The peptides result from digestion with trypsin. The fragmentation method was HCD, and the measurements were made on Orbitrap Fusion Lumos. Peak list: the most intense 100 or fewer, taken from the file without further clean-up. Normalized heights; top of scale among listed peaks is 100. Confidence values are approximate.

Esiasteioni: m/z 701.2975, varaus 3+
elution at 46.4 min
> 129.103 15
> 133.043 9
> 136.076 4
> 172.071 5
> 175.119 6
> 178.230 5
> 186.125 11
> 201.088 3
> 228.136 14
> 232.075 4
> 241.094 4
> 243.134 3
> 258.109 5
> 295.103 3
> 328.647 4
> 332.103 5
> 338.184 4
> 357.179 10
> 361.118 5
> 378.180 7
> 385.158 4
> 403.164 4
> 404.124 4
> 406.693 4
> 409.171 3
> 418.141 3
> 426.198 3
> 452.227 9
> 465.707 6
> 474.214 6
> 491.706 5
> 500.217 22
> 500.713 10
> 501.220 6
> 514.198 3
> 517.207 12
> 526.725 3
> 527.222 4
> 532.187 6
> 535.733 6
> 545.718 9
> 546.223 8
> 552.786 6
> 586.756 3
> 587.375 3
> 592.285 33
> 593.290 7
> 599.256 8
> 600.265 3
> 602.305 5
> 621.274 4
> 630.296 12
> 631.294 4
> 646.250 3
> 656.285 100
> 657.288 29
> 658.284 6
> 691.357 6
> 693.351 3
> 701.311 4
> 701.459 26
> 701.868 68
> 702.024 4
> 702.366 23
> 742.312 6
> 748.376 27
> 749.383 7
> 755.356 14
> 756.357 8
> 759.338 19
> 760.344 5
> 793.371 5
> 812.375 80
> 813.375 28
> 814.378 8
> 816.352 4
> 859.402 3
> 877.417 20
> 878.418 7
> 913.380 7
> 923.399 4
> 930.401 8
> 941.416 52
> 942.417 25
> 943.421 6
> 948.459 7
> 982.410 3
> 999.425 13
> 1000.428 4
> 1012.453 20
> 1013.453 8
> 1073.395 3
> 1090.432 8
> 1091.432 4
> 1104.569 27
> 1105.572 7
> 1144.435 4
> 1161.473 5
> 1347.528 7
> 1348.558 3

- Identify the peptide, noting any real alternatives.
  LNEC[+57.0215]LEGNC[+57.0215]AEGVGM[+15.9949]NYR
Conf.: 0.99

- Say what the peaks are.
  656.285	y5
812.375	y7
941.416	y8
592.285	y5-CH4SO
657.288	y5 iso1
813.375	y7 iso1
748.376	y7-CH4SO
942.417	y8 iso1
1012.453	y9
877.417	y8-CH4SO
759.338	b6
755.356	y6
228.136	b2
517.207	b4
630.296	b5
357.179	b3
133.043	immonium C(cam)
452.227	y3
599.256	y4
1013.453	y9 iso1
756.357	y6 iso1
814.378	y7 iso2
1090.432	b9
930.401	b8
878.418	y8-CH4SO iso1
1347.528	b12
749.383	y7-CH4SO iso1
593.290	y5-CH4SO iso1
948.459	y9-CH4SO
378.180	y6 2+
913.380	b8-NH3
175.119	y1
742.312	b6-NH3
943.421	y8 iso2
691.357	y6-CH4SO
172.071	int(GN)
760.344	b6 iso1
332.103	int(GNC[+57.0215])
258.109	int(AEG)
361.118	int(C[+57.0215]AE)
1161.473	b10
328.647	y5 2+
403.164	int(EC[+57.0215]L)
406.693	y7 2+
923.399	y8-H2O
385.158	int(EC[+57.0215]L-H2O)
816.352	b7
338.184	y2
136.076	immonium Y
1091.432	b9 iso1
232.075	int(C[+57.0215]A)
631.294	b5 iso1
404.124	int(NEC[+57.0215])
1144.435	b10-NH3
201.088	int(AE)
418.141	int(C[+57.0215]AEG)
243.134	int(LE)
1073.395	b9-NH3
586.756	y10 2+
600.265	y4 iso1

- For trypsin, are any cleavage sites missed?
  No, none.

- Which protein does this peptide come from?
  Prothrombin (F2, P00735, Bos taurus), residues 101 to 118.

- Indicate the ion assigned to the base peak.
  The peak at m/z 656.285 is y5: the last 5 residues (GMNYR), charge 1+.

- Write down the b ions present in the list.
  b2, b3, b4, b5, b6, b7, b8, b9, b10 and b12.